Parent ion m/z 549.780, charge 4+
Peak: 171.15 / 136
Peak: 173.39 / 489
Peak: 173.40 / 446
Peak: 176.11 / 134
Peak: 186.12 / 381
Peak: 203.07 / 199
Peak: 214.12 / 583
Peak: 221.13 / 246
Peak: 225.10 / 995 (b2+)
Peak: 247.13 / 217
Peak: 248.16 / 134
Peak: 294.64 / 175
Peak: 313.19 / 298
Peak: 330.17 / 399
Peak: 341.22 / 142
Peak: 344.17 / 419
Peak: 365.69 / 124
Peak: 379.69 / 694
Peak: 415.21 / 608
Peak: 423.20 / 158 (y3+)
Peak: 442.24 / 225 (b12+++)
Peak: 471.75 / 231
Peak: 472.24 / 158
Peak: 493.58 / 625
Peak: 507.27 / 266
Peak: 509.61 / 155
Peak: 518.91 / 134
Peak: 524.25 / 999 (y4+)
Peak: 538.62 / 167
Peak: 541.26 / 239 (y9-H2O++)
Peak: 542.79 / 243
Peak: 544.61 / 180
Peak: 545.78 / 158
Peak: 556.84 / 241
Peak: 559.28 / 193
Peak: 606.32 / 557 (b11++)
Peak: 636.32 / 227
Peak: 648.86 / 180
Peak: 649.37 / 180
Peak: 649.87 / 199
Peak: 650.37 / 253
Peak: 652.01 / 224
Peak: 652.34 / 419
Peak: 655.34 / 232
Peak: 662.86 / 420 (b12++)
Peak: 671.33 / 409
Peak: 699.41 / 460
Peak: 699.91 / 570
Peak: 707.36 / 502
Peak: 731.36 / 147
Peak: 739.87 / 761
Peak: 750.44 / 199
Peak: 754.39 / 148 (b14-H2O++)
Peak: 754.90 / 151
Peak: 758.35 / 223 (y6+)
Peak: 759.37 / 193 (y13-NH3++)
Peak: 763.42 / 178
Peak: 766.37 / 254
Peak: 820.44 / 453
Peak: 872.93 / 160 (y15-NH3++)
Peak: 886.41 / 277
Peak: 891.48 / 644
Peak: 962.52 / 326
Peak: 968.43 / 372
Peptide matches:
1) SHPIVQGQHININSFTM[+15.9949]TR (90%)
Modifications: oxidation on M17 | Elemental formula: C94H150N30O29S | Theoretical neutral mass: 2195.0906 Da | Share of listed intensity explained: 21% | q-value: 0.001 | Taxon: Ferrimicrobium acidiphilum | Precursor neutral mass: 2195.091 Da | Residues whose order the peaks leave open: S1-H2, P3-N11, S14-F15, M17-R19

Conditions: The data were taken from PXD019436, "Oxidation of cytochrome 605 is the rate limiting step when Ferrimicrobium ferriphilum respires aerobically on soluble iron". The sample material stems from Ferrimicrobium acidiphilum DSM 19497. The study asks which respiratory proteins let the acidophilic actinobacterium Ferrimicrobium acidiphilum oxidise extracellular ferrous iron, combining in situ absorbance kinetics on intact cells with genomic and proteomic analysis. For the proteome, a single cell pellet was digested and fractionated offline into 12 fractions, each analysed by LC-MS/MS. Recorded for this sample: run type: fraction series; strain: DSM 19497; material: cells; fraction: basic reverse phase fraction 02. Proteins were subjected to digestion with trypsin. The measurements used Orbitrap Fusion as the mass spectrometer and HCD for fragmentation.